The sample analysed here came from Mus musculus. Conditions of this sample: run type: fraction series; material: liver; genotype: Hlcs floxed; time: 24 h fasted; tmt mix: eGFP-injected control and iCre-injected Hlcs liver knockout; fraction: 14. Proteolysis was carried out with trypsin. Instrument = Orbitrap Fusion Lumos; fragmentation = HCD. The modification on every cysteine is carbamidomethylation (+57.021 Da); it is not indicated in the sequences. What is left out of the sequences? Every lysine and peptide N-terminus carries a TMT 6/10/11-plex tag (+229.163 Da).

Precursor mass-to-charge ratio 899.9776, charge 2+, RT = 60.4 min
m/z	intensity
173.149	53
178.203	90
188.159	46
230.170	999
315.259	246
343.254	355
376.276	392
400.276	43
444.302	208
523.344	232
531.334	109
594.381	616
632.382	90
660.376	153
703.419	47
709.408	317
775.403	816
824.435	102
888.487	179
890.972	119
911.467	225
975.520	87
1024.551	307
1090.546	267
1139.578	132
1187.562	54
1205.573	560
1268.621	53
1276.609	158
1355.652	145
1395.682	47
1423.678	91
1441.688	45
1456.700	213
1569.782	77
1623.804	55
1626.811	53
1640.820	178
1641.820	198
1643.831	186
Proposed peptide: LTSEDLSDDAFK
Probability correct: 99%
Chemical formula: C73[13C]8H129N15[15N]2O28 | Calculated monoisotopic mass: 1797.9402 Da | Precursor mass error: +0.2 ppm | Matched intensity: 87% | Backbone bonds with an ion: 11 of 11 | Source protein: Dimethylglycine dehydrogenase, mitochondrial (Dmgdh, Q9DBT9) | Species: Mus musculus
Marked peaks:
ion	m/z
y1	376.276
y2	523.344
y3	594.381
y4	709.408
y5	824.435
y6	911.467
y7	1024.551
y8	1139.578
y9	1268.621
y10	1355.652
y11	1456.700
b1	343.254
b2	444.302
b3	531.334
b4	660.376
b5	775.403
b6	888.487
b7	975.520
b8	1090.546
b9	1205.573
b10	1276.609
b11	1423.678
b9-H2O	1187.562
a1	315.259
a4	632.382
a11	1395.682
prec-H2O 2+	890.972
intact tag	230.170